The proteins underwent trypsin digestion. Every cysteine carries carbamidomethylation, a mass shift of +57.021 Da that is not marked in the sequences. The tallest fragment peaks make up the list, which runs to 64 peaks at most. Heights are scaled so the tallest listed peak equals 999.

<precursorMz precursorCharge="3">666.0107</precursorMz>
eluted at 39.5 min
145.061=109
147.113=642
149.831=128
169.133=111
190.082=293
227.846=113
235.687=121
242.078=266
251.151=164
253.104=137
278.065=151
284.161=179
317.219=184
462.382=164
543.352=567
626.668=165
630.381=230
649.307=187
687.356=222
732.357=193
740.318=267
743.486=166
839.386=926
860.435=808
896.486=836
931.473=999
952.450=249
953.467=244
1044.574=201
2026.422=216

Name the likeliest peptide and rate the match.
IHSNQCVLLADDSPSVLK
Reliability: 99%

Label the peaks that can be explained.
931.473 (y9), 839.386 (b7), 860.435 (y8), 147.113 (y1), 543.352 (y5), 740.318 (b6), 630.381 (y6), 1044.574 (y10), 284.161 (int. PSV), 251.151 (b2)